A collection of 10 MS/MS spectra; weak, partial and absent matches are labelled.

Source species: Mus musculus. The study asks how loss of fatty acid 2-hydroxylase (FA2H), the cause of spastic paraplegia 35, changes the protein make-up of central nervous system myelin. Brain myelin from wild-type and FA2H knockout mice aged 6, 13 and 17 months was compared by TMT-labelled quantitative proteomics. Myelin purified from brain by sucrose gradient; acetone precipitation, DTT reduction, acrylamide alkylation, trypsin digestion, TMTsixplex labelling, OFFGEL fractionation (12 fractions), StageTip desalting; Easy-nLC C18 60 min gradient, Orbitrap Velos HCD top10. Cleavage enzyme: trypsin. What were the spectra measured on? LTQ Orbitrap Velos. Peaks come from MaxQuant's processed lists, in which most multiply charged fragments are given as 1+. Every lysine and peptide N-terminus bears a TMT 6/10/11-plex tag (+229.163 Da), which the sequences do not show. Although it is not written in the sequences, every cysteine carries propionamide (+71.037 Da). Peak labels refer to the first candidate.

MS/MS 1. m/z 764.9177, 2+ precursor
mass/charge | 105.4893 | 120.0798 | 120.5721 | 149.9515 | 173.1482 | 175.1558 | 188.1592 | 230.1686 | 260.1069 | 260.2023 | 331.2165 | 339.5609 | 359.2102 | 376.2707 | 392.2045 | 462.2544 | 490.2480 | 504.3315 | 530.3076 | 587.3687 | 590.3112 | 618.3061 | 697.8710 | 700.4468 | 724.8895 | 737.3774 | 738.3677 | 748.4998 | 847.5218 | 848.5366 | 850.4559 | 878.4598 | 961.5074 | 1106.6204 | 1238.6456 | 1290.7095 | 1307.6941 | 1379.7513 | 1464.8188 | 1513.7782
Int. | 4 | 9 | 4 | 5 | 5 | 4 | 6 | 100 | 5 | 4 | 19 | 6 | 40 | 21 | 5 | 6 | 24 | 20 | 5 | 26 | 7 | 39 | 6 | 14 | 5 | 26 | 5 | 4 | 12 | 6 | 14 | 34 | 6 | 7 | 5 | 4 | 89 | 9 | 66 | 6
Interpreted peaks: 120.08 (imm(F)), 230.17 (whole tag), 331.22 (a1), 359.21 (b1), 376.27 (y1), 462.25 (a2), 490.25 (b2), 504.33 (y2), 587.37 (y3-CH4SO), 590.31 (a3), 618.31 (b3), 700.45 (y4-CH4SO), 847.52 (y5-CH4SO), 878.46 (b5), 1106.62 (y7-CH4SO)
Peptide: EMQFLM[Oxidation]QK
Probability: 0.99
Other possibilities: none close
Monoisotopic mass: 1527.8195 Da
Backbone bonds with an ion: 6 of 7
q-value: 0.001
From protein: Microtubule-associated protein 1A (Map1a, Q9QYR6)
Residues whose order the peaks leave open: F4-L5

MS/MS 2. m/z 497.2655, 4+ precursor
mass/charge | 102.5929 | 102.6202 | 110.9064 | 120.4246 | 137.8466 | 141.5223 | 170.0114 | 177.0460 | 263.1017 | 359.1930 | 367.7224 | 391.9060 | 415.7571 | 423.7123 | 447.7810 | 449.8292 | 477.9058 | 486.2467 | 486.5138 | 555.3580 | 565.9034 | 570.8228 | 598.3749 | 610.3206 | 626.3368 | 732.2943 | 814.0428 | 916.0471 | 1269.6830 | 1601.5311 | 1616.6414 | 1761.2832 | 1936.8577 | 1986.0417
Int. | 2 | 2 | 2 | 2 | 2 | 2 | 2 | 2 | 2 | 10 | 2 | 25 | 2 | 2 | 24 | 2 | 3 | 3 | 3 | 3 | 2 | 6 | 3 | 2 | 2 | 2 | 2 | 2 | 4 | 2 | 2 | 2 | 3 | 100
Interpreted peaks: 359.19 (b4++), 423.71 (b5++), 477.91 (b10+++), 555.36 (y5), 570.82 (y10++), 626.34 (y11-H2O++), 1269.68 (y11), 1986.04 (parent)
Peptide: TRDDEPTCGRPLGIR
Probability: 0.60
Other possibilities: none close

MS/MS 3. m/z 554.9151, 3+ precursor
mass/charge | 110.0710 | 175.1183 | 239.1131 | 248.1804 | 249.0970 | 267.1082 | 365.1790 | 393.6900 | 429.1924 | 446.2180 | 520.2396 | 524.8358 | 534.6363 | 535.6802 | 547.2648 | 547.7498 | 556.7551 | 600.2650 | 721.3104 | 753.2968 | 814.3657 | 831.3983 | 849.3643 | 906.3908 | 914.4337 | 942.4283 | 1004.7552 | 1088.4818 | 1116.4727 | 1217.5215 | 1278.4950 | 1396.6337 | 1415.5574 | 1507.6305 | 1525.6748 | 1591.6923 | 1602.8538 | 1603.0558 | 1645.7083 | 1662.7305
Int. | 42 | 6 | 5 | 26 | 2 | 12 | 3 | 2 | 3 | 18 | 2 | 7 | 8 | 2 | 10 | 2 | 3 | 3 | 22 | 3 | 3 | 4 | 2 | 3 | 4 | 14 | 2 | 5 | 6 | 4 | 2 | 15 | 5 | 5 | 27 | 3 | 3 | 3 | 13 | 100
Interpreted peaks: 110.07 (imm(H)), 175.12 (y1), 429.19 (y3-NH3), 446.22 (y3), 547.26 (y4), 600.27 (b8-H2O++), 721.31 (y5), 814.37 (b5), 849.36 (y6), 906.39 (y7), 914.43 (a6), 942.43 (b6), 1088.48 (a7), 1116.47 (b7), 1217.52 (b8), 1278.50 (y10-H2O), 1662.73 (parent)
Peptide: HESCGQCTPCR
Probability: 0.99
Other possibilities: none close
Monoisotopic mass: 1661.7275 Da
Backbone bonds with an ion: 6 of 10
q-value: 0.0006
From protein: NADH dehydrogenase [ubiquinone] flavoprotein 1, mitochondrial (Ndufv1, Q91YT0)
Residues whose order the peaks leave open: H1-C4, P9-C10

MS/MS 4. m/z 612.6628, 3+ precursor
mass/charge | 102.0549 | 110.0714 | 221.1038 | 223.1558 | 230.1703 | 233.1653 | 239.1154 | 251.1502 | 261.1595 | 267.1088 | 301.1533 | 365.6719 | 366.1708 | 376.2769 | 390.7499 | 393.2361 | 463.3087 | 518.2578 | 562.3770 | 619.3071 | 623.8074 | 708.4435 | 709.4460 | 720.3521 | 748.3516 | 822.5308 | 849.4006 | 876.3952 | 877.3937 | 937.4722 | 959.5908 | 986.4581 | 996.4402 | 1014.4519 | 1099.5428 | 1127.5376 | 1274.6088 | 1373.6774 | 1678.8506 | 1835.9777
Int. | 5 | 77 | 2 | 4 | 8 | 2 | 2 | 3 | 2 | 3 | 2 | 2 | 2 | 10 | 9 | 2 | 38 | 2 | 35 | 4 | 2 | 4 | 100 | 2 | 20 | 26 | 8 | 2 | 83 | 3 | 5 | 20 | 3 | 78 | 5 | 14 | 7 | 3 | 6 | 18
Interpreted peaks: 102.05 (imm(E)), 110.07 (imm(H)), 223.16 (y2-H2O++), 230.17 (whole tag), 233.17 (int IF-CO), 239.12 (int EH-CO), 251.15 (int HI), 261.16 (int IF), 267.11 (int EH), 376.28 (y1), 463.31 (y2), 518.26 (b2), 562.38 (y3), 619.31 (b3), 709.45 (y4), 720.35 (a4), 748.35 (b4), 822.53 (y5), 849.40 (a5), 877.39 (b5), 959.59 (y6), 986.46 (a6), 996.44 (b6-H2O), 1014.45 (b6), 1099.54 (a7), 1127.54 (b7), 1274.61 (b8), 1373.68 (b9), 1835.98 (parent)
Peptide: CNTEEHIFVSK
Probability: 0.99
Other possibilities: none close
Monoisotopic mass: 1834.9653 Da
Backbone bonds with an ion: 9 of 10
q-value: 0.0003
From protein: Lysosome-associated membrane glycoprotein 1 (Lamp1, P11438)
Residues whose order the peaks leave open: C1-N2

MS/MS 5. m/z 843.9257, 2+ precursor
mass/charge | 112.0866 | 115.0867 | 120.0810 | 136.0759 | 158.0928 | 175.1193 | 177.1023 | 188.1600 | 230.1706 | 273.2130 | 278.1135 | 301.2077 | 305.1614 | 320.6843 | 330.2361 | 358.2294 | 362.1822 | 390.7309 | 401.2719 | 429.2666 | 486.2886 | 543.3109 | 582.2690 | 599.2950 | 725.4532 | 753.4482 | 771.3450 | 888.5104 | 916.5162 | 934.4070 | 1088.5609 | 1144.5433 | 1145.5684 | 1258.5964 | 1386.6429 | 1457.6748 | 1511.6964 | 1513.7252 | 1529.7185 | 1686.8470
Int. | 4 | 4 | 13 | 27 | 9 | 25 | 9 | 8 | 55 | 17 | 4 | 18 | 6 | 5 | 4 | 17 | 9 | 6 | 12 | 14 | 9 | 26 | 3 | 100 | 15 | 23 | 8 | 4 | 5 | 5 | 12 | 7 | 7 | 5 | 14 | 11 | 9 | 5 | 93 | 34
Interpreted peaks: 112.09 (imm(R-NH3)), 120.08 (imm(F)), 136.08 (imm(Y)), 158.09 (y1-NH3), 175.12 (y1), 230.17 (whole tag), 273.21 (a1), 278.11 (int GYG), 301.21 (b1), 305.16 (y2-NH3), 330.24 (a2), 358.23 (b2), 362.18 (y3-NH3), 401.27 (a3), 429.27 (b3), 486.29 (b4), 543.31 (b5), 582.27 (y5-NH3), 599.30 (y5), 725.45 (a7), 753.45 (b7), 771.35 (y7), 888.51 (a8), 916.52 (b8), 934.41 (y8), 1088.56 (b10), 1144.54 (y10), 1258.60 (y12), 1386.64 (y14), 1686.85 (parent)
Peptide: AGAGGPLYGDGYGFR
Probability: 0.99
Other possibilities: none close
Monoisotopic mass: 1685.8365 Da
Backbone bonds with an ion: 9 of 14
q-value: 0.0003
From protein: SRC kinase signaling inhibitor 1 (Srcin1, A0A571BG39)
Residues whose order the peaks leave open: P6-L7, G9-D10, G11-F14

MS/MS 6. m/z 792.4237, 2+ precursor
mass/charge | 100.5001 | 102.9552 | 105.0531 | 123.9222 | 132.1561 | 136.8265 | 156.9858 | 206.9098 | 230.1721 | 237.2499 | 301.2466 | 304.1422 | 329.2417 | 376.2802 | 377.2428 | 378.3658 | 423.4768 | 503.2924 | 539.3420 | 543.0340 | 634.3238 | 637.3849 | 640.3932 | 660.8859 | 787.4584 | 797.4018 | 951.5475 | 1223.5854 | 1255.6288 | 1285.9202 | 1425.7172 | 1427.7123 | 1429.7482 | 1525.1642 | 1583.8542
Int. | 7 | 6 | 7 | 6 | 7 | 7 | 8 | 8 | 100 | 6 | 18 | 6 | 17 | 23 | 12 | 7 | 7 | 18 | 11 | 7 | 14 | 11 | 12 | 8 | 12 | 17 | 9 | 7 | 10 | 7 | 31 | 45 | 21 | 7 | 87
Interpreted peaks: 230.17 (whole tag), 301.25 (a1), 329.24 (b1), 376.28 (y1), 503.29 (b2), 539.34 (y2), 634.32 (b3), 640.39 (y3), 787.46 (y4), 797.40 (b4), 1255.63 (y7), 1583.85 (parent)
Peptide: VCMYFTYK
Probability: 0.99
Other possibilities: none close
Monoisotopic mass: 1582.8293 Da
Backbone bonds with an ion: 7 of 7
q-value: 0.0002
From protein: Elongin-C (Eloc, P83940)
Residues whose order the peaks leave open: none

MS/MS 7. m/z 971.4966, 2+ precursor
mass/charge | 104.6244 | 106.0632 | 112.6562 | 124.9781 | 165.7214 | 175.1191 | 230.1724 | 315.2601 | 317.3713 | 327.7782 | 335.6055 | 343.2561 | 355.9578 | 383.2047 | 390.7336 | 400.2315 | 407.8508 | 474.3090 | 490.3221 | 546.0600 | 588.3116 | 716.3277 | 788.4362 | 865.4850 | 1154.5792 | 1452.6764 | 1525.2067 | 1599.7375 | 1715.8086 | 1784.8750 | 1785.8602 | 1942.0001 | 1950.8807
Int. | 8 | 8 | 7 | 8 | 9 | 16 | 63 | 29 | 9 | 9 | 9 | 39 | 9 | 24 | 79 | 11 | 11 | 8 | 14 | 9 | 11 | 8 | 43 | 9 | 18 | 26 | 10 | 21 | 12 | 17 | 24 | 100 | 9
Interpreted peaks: 175.12 (y1), 230.17 (whole tag), 315.26 (a1), 343.26 (b1), 383.20 (y3-NH3), 400.23 (y3), 490.32 (b2), 588.31 (y5), 788.44 (y7), 865.49 (b6), 1154.58 (b9), 1452.68 (y14), 1599.74 (y15), 1942.00 (parent)
Peptide: LFGGFNSSDTVTSPQR
Probability: 0.90
Other possibilities: none close
Monoisotopic mass: 1940.9795 Da
Backbone bonds with an ion: 7 of 15
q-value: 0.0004
From protein: Proto-oncogene tyrosine-protein kinase Src (Src, P05480)
Residues whose order the peaks leave open: G3-N6, S7-D9, T10-V11, T12-S13, P14-Q15

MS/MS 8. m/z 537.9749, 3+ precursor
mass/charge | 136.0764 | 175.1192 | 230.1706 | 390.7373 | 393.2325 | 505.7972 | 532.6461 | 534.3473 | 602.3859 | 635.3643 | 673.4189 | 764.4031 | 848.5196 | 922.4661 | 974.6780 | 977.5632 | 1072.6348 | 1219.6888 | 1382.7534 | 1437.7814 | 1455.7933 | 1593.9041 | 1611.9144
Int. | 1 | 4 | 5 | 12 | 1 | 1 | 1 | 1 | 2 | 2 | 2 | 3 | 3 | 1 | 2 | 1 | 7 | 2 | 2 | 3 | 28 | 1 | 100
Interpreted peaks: 136.08 (imm(Y)), 175.12 (y1), 230.17 (whole tag), 393.23 (b1), 602.39 (y3-NH3), 635.36 (b3), 673.42 (y4-NH3), 764.40 (b4), 848.52 (y6), 922.47 (b6), 977.56 (y7), 1219.69 (y9), 1437.78 (b9), 1611.91 (parent)
Peptide: YIEESAASKR
Probability: 0.90
Other possibilities: none close
Monoisotopic mass: 1610.9034 Da
Backbone bonds with an ion: 5 of 9
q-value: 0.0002
From protein: Mitochondrial proton/calcium exchanger protein (Letm1, Q9Z2I0)
Residues whose order the peaks leave open: I2-E3, S5-A6, A7-K9

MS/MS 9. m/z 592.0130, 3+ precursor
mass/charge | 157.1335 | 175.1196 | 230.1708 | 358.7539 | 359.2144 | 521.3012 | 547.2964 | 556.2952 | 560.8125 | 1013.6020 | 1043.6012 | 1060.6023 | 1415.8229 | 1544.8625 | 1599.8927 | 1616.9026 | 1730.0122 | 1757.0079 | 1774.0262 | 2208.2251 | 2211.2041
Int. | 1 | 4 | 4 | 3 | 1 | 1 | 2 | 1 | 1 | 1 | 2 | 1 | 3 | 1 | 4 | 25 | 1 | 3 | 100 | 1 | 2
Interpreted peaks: 175.12 (y1), 230.17 (whole tag), 358.75 (y4++), 359.21 (b1), 1415.82 (y10), 1774.03 (parent)
Peptide: EINTNQEALKR
Probability: 0.90
Other possibilities: none close
Monoisotopic mass: 1773.0150 Da
Backbone bonds with an ion: 3 of 10
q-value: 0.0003
From protein: V-type proton ATPase 116 kDa subunit a 1 (Atp6v0a1, Q9Z1G4)
Residues whose order the peaks leave open: I2-E7, A8-K10

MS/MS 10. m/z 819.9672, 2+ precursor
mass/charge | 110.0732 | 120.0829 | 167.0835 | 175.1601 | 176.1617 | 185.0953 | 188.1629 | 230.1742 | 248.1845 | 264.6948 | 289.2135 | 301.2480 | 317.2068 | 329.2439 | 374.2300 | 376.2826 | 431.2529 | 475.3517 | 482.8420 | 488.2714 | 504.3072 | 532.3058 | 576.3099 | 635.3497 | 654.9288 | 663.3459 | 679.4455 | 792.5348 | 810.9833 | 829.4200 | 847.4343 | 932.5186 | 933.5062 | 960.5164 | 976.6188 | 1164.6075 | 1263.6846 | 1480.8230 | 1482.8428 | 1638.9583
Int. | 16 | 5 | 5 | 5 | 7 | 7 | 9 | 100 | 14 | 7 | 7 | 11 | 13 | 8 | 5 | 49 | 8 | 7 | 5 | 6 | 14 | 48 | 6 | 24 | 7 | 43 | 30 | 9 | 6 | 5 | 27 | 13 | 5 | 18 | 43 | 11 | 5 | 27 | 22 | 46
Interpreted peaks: 120.08 (imm(F)), 230.17 (whole tag), 289.21 (a1), 317.21 (b1), 374.23 (b2), 376.28 (y1), 431.25 (b3), 475.35 (y2), 504.31 (a4), 532.31 (b4), 635.35 (a5), 663.35 (b5), 679.45 (y4), 792.53 (y5), 810.98 (parent-H2O++), 829.42 (b7-H2O), 847.43 (b7), 932.52 (a8), 960.52 (b8), 976.62 (y7), 1164.61 (b10), 1263.68 (b11), 1638.96 (parent)
Peptide: SGGTMPSIFGVK
Probability: 0.99
Other possibilities: none close
Monoisotopic mass: 1637.9217 Da
Backbone bonds with an ion: 9 of 11
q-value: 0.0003
From protein: APC membrane recruitment protein 2 (Amer2, Q8CCJ4)
Residues whose order the peaks leave open: P6-S7, F9-G10